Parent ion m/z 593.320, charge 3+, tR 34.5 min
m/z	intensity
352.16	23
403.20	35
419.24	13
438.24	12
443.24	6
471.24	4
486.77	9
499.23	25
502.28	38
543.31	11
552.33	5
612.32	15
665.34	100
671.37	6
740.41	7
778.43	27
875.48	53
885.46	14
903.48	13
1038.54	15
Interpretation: DVHFLKYPIYVGGNR
Conf.: 0.99
Modifications: none | Share of listed intensity explained: 90% | Precursor neutral mass: 1776.938 Da | Residues the ladder does not order: D1-H3, G12-R15
Peaks accounted for:
y4: 403.20
y5: 502.28
y6: 665.34
y7: 778.43
y8: 875.48
y8^2+: 438.24
y9: 1038.54
b3: 352.16
b4: 499.23
b5: 612.32
b6: 740.41
b7: 903.48
b7-18: 885.46
b7-18^2+: 443.24
a4: 471.24

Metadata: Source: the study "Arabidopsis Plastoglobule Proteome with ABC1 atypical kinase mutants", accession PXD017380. The sample analysed here came from Arabidopsis thaliana. Recorded for this sample: strain: Col-0; time: 2.5 weeks growth; medium: soil, 16 hour photoperiod. Enzymatic digestion was performed using trypsin. MS/MS acquired on Q Exactive.